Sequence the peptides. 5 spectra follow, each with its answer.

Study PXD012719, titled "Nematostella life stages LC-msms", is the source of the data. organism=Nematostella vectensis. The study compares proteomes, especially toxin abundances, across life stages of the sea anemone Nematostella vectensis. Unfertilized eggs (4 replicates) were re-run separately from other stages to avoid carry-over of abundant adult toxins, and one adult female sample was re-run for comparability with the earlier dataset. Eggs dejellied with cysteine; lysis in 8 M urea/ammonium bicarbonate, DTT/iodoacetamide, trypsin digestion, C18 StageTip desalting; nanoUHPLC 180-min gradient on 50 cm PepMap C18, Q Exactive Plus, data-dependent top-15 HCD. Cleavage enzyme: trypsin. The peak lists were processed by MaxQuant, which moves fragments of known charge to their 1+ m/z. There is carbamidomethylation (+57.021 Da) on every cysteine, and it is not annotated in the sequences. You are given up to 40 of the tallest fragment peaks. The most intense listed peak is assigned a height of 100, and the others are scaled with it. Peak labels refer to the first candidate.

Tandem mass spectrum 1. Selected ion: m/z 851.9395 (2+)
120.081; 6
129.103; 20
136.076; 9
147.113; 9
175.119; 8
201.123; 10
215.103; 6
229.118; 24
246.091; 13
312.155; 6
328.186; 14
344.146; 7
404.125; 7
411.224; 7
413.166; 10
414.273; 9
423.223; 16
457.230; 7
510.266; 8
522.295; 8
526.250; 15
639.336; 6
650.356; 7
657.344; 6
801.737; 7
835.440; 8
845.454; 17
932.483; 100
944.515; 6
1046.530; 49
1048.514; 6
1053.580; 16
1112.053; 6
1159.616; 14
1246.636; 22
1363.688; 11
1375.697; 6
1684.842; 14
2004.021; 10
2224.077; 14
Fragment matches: 147.113: y1, 423.223: y3, 522.295: y4, 650.356: y5, 835.440: y7, 932.483: y8, 1046.530: y9, 1159.616: y10, 1246.636: y11, 1375.697: y12, 229.118: b2, 328.186: b3, 457.230: b4, 657.344: b6, 129.103: y1-18, 526.250: b5-18, 639.336: b6-18, 201.123: a2, 215.103: internal DV, 344.146: internal DVE, 510.266: internal PGQQV, 120.081: Imm-F
Putative peptide: IDVESINPGQQVFEK (confidence 99%)
Calculated monoisotopic mass: 1701.8574 Da
Source protein: Phosphotransferase (NEMVEDRAFT_v1g229061, A7RZJ9)
Location: 237-251
Residues whose order the peaks leave open: I1-D2, G9-Q10, F13-E14

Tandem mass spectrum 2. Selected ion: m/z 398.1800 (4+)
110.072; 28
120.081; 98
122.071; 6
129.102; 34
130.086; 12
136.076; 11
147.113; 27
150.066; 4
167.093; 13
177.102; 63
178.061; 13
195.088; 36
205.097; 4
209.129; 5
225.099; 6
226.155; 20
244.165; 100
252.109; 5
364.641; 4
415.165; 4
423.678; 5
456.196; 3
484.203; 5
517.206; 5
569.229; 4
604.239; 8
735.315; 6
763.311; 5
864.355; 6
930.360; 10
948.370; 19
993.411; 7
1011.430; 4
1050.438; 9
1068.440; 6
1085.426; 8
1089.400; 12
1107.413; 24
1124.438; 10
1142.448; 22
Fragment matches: 147.113: y1, 244.165: y2, 205.097: b2, 456.196: b5, 484.203: b10(2+), 1068.440: b11, 129.102: y1-18, 130.086: y1-17, 226.155: y2-18, 1050.438: b11-18, 177.102: a2, 167.093: internal GH-28, 195.088: internal GH, 225.099: internal SH, 252.109: internal GHG, 517.206: internal HTYD, 110.072: Imm-H, 120.081: Imm-F, 136.076: Imm-Y
Putative peptide: GFGHGGTESHTYDPK (confidence 90%)
Calculated monoisotopic mass: 1588.6906 Da
Source protein: LIM zinc-binding domain-containing protein (NEMVEDRAFT_v1g132315, A7SUJ8)
Location: 65-79
Residues whose order the peaks leave open: G1-F2, G3-G5, G6-H10, Y12-D13

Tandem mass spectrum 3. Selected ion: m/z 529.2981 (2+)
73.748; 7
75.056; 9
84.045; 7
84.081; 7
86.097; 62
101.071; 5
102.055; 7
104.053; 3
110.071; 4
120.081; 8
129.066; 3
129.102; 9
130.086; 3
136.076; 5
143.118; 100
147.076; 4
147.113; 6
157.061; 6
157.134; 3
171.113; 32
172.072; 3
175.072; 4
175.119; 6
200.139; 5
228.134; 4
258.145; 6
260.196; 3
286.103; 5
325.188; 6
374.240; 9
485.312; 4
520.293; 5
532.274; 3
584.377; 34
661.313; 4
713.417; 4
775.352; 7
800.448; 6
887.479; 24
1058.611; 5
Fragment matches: 147.113: y1, 260.196: y2, 374.240: y3, 584.377: y5, 713.417: y6, 800.448: y7, 887.479: y8, 171.113: b2, 258.145: b3, 129.102: y1-18, 130.086: y1-17, 143.118: a2, 520.293: precursor-18(2+), 147.076: internal SS-28, 157.061: internal SS-18, 175.072: internal SS, 200.139: internal IN-28, 228.134: internal IN, 325.188: internal PIN, 84.045: Imm-E-18, 84.081: Imm-K-17, 86.097: Imm-L/I, 102.055: Imm-E
Putative peptide: GISSEPINLK (confidence 99%)
Calculated monoisotopic mass: 1056.5815 Da
Source protein: dynamin GTPase (NEMVEDRAFT_v1g191557, A7SN34)
Location: 133-142
Residues whose order the peaks leave open: G1-I2, P6-I7

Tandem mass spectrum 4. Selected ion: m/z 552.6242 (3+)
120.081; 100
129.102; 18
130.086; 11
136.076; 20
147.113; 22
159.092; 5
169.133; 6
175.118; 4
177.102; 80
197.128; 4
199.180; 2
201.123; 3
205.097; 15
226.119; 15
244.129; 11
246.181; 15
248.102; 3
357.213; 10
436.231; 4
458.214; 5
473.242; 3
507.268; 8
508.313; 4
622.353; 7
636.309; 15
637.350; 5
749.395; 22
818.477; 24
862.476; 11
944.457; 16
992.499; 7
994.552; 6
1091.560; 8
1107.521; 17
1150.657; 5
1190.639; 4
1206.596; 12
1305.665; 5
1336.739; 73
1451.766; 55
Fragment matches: 147.113: y1, 246.181: y2, 508.313: y4, 637.350: y5, 994.552: y8, 1150.657: y9, 1336.739: y10, 1451.766: y11, 205.097: b2, 129.102: y1-18, 130.086: y1-17, 177.102: a2, 458.214: internal DWR, 120.081: Imm-F, 136.076: Imm-Y, 159.092: Imm-W
Putative peptide: GFDWRPFIEYVVK (confidence 99%)
Calculated monoisotopic mass: 1654.8508 Da
Source protein: Nicotinamide N-methyltransferase (NEMVEDRAFT_v1g209258, A7SAG4)
Location: 102-114
Residues whose order the peaks leave open: G1-F2, P6-I8, Y10-V11

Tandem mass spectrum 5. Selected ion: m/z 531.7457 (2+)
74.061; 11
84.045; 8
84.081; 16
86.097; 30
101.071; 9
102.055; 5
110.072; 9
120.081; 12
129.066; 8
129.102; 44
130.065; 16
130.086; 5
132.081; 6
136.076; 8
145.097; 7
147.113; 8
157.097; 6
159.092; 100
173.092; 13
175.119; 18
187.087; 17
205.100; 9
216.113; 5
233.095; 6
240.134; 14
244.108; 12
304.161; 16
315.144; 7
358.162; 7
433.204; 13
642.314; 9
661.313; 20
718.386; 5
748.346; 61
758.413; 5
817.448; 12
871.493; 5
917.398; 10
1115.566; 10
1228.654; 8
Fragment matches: 175.119: y1, 304.161: y2, 433.204: y3, 661.313: y5, 748.346: y6, 129.066: b2, 315.144: b3, 917.398: y7-17, 101.071: a2, 216.113: internal GW-28, 244.108: internal GW, 358.162: internal EVE, 84.045: Imm-E-18, 102.055: Imm-E, 159.092: Imm-W
Putative peptide: AGWSEVEER (confidence 99%)
Calculated monoisotopic mass: 1061.4778 Da
Source protein: 4a-hydroxytetrahydrobiopterin dehydratase (NEMVEDRAFT_v1g238606, A7RIT0)
Location: 24-32
Residues whose order the peaks leave open: A1-G2, E5-V6